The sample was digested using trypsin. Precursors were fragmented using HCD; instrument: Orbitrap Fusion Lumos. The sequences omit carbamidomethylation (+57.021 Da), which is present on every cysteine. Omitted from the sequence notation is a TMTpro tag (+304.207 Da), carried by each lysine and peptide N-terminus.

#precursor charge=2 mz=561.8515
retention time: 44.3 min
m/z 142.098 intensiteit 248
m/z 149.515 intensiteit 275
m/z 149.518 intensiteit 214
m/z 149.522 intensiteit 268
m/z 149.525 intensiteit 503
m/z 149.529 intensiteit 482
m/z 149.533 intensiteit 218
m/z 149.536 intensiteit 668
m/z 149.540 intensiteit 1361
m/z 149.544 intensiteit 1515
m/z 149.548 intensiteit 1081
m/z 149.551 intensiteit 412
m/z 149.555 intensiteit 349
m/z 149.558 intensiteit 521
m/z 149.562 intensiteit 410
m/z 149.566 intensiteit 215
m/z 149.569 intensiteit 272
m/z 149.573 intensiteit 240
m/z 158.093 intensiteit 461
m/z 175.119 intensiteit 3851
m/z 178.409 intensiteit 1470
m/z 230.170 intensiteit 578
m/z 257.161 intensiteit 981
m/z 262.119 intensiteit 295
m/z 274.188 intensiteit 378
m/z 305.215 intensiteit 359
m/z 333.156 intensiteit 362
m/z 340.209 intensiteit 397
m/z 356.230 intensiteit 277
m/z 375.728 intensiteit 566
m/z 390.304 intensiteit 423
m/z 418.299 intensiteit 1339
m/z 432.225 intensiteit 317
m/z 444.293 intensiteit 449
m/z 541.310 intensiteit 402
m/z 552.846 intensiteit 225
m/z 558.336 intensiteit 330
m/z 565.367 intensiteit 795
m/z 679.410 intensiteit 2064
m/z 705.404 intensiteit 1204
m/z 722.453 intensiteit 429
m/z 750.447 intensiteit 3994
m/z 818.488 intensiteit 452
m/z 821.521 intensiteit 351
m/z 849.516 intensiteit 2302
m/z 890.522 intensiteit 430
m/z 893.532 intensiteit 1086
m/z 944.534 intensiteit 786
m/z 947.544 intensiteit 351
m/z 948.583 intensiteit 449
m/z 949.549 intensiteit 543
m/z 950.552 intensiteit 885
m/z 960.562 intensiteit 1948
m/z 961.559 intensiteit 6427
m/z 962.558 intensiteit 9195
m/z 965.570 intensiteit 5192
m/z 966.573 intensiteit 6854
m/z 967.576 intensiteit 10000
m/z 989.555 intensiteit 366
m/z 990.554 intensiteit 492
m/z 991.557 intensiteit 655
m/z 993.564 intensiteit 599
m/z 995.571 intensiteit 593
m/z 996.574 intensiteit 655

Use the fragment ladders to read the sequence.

Precursor m/z = 561.8515, charge = 2+, neutral mass = 1121.688 Da.

y series, C-terminal residue first, counted from water plus a proton (19.018):
y1 175.119: +156.101 = R
y2 274.188: +99.069 = V
y4 444.293: +170.105 = a gap, perhaps A + V, or G + L/I
y5 558.336: +114.043 = N
y6 705.404: +147.068 = F
Gap between the last y ion and the whole peptide (MH+): 417.29 = L/I with the terminal +304.21

In the b series, reading runs from the N-terminus and begins at a proton (1.007):
b1 418.299: +417.292 = L/I with the terminal +304.21
b2 565.367: +147.068 = F
b3 679.410: +114.043 = N
b4 750.447: +71.037 = A
b5 849.516: +99.069 = V
b6 948.583: +99.067 = V
The whole peptide (MH+ - H2O) lies 156.10 above the last b ion, matching R

The match is LFNAVVR (calculated mass 1121.688 Da). The steps do not tell L from I, so the letters chosen there are not shown by the ladders.

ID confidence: confident
Fragment ions: 158.093 y1-NH3, 175.119 y1, 257.161 y2-NH3, 274.188 y2, 305.215 tag ion, 333.156 internal-FNA, 356.230 y3-NH3, 390.304 a1, 418.299 b1, 432.225 internal-FNAV, 444.293 y4, 541.310 y5-NH3, 552.846 p-H2O++, 558.336 y5, 565.367 b2, 679.410 b3, 705.404 y6, 722.453 a4, 750.447 b4, 821.521 a5, 849.516 b5, 948.583 b6